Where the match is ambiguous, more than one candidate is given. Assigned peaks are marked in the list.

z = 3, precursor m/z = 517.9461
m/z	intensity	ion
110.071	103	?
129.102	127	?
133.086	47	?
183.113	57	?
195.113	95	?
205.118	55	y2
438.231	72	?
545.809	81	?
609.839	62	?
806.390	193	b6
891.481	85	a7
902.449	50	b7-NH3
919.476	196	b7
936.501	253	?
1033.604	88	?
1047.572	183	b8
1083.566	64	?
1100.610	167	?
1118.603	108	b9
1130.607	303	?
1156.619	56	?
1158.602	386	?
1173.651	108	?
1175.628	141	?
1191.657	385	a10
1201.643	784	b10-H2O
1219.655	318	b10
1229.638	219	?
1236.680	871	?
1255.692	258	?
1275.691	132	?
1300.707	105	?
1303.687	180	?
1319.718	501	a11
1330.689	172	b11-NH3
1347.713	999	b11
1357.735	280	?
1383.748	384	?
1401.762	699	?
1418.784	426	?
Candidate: SNRYERLKATQVS
Match confidence: 99%
Modified residues: none
Chemical formula: C65H110N22O22
Monoisotopic mass: 1550.8165 Da
Error: -0.0 ppm
Bond coverage: 6 of 12
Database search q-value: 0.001
Organism: Homo sapiens
Observed mass: 1550.816 Da

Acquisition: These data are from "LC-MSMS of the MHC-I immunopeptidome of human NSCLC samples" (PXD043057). The sample was prepared from Homo sapiens. Sample details: material: lung tumor tissue; clinical group: non-small cell lung carcinoma; extract: MHC class I immunoprecipitation (W6/32), eluted peptides. Enzyme field: none; sample not digested. Which instrument? orbitrap.